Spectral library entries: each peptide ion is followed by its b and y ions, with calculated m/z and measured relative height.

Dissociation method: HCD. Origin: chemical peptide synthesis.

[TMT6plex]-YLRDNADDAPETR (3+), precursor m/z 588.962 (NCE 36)
<peaks>
175.119 <0.461> y1
251.635 <0.026> y4^2
276.167 <0.795> y2
331.713 <0.051> b3^2
389.226 <0.179> b4^2
393.234 <0.077> b1
405.209 <0.051> y3
446.248 <0.026> b5^2
481.766 <0.051> b6^2
502.262 <0.205> y4
506.318 <0.077> b2
539.280 <0.461> b7^2
573.299 <0.641> y5
596.793 <1.000> b8^2
632.312 <0.333> b9^2
680.838 <0.128> b10^2
688.326 <0.256> y6
745.360 <0.333> b11^2
795.883 <0.077> b12^2
803.353 <0.077> y7
988.433 <0.051> y9
1192.580 <0.026> b8
</peaks>

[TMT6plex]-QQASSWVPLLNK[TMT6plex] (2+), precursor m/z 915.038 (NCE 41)
<peaks>
358.229 <0.740> b1
376.276 <0.500> y1
486.287 <0.650> b2
490.319 <0.480> y2
557.324 <0.430> b3
603.403 <0.360> y3
644.357 <0.450> b4
716.487 <0.090> y4
731.389 <0.850> b5
813.540 <1.000> y5
912.608 <0.100> y6
917.468 <0.510> b6
1016.536 <0.310> b7
1098.687 <0.020> y7
1185.719 <0.020> y8
1226.673 <0.020> b9
1272.751 <0.020> y9
</peaks>

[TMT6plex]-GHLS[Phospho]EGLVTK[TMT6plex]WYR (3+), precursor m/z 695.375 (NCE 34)
<peaks>
175.119 <0.770> y1
287.192 <0.210> b1
338.182 <0.150> y2
424.251 <0.330> b2
441.263 <0.120> y4^2
445.702 <0.100> b6^2
491.787 <0.180> y5^2
524.262 <0.130> y3
537.335 <0.200> b3
541.321 <0.300> y6^2
597.863 <0.120> y7^2
626.374 <1.000> y8^2
690.896 <0.660> y9^2
881.519 <0.090> y4
955.503 <0.090> b12^2
982.567 <0.100> y5
</peaks>

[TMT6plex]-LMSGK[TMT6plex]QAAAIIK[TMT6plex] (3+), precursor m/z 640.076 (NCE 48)
<peaks>
343.254 <0.920> b1
376.276 <1.000> y1
474.295 <0.420> b2
488.307 <0.180> b5^2
489.360 <0.540> y2
552.336 <0.360> b6^2
561.327 <0.180> b3
587.855 <0.390> b7^2
602.444 <0.190> y3
618.348 <0.140> b4
623.373 <0.500> b8^2
658.892 <0.320> b9^2
673.481 <0.170> y4
715.434 <0.060> b10^2
722.966 <0.030> y10^2
744.518 <0.140> y5
788.486 <0.030> y11^2
815.555 <0.090> y6
943.614 <0.040> y7
1245.739 <0.030> b8
</peaks>

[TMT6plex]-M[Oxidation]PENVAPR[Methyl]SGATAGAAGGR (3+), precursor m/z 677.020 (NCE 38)
<peaks>
175.119 <0.140> y1
289.162 <0.010> y3
360.199 <0.030> y4
377.206 <0.240> b1
431.236 <0.020> y5
488.258 <0.070> y6
559.295 <0.070> y7
571.805 <0.120> y13^2
577.813 <0.050> b8^2
603.301 <0.020> b3
607.323 <0.070> y14^2
656.858 <0.040> y15^2
660.342 <0.080> y8
713.879 <0.250> y16^2
717.344 <0.100> b4
731.379 <0.020> y9
778.400 <0.040> y17^2
788.401 <0.070> y10
799.912 <0.030> b14^2
816.412 <0.050> b5
826.927 <1.000> y18^2
835.430 <0.100> b15^2
875.433 <0.200> y11
887.449 <0.060> b6
927.970 <0.030> b18^2
</peaks>

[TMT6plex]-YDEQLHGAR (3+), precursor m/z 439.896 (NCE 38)
<peaks>
175.119 <0.370> y1
220.622 <0.510> y4^2
246.156 <0.070> y2
277.164 <0.030> y5^2
303.178 <0.770> y3
341.193 <0.010> y6^2
393.234 <0.140> b1
440.236 <1.000> y4
463.228 <0.020> y8^2
508.260 <0.730> b2
553.320 <0.200> y5
637.303 <0.550> b3
681.379 <0.040> y6
765.362 <0.400> b4
810.422 <0.020> y7
878.446 <0.060> b5
925.449 <0.020> y8
</peaks>

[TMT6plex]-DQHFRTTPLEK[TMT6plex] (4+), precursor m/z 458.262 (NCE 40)
<peaks>
305.661 <0.100> b3^2
338.849 <0.090> b6^3
345.197 <0.660> b1
372.531 <0.080> b7^3
376.276 <0.790> y1
457.246 <0.140> b5^2
459.279 <0.110> y6^2
473.256 <0.210> b2
505.318 <1.000> y2
507.770 <0.120> b6^2
558.293 <0.310> b7^2
606.820 <0.030> b8^2
610.315 <0.100> b3
610.864 <0.030> y8^2
618.402 <0.160> y3
663.362 <0.030> b9^2
715.455 <0.030> y4
757.383 <0.040> b4
</peaks>

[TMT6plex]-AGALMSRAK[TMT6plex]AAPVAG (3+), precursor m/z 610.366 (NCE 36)
<peaks>
147.076 <0.323> y2
301.207 <0.323> b1
343.198 <0.508> y4
358.229 <0.108> b2
414.235 <0.139> y5
429.266 <0.139> b3
458.765 <0.231> b7^2
535.338 <0.123> y9^2
542.350 <0.462> b4
578.854 <1.000> y10^2
673.390 <0.277> b5
700.916 <0.154> y12^2
708.432 <0.154> b10^2
736.434 <0.246> y13^2
743.950 <0.477> b11^2
760.422 <0.123> b6
764.945 <0.446> y14^2
792.476 <0.139> b12^2
842.011 <0.323> b13^2
842.530 <0.338> y7
</peaks>

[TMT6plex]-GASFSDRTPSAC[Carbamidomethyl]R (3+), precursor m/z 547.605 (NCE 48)
<peaks>
120.081 <1.000> imm. F
175.119 <0.890> y1
287.192 <0.230> b1
295.639 <0.100> y5^2
335.150 <0.120> y2
346.163 <0.020> y6^2
358.229 <0.450> b2
406.187 <0.150> y3
424.214 <0.220> y7^2
445.261 <0.910> b3
475.748 <0.150> b7^2
481.727 <0.020> y8^2
493.219 <0.340> y4
525.243 <0.020> y9^2
526.272 <0.060> b8^2
574.799 <0.010> b9^2
590.271 <0.750> y5
592.329 <0.260> b4
598.777 <0.010> y10^2
618.315 <0.090> b10^2
679.361 <0.120> b5
691.319 <0.170> y6
733.848 <0.020> b12^2
794.388 <0.240> b6
</peaks>

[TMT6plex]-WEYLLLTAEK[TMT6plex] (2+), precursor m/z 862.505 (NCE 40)
<peaks>
376.276 <0.540> y1
416.250 <0.480> b1
505.318 <0.260> y2
545.292 <1.000> b2
576.355 <0.320> y3
677.403 <0.450> y4
708.355 <0.880> b3
790.487 <0.320> y5
821.440 <0.780> b4
903.571 <0.160> y6
934.524 <0.470> b5
1016.655 <0.110> y7
1047.608 <0.180> b6
1148.655 <0.070> b7
1179.719 <0.040> y8
1308.761 <0.030> y9
</peaks>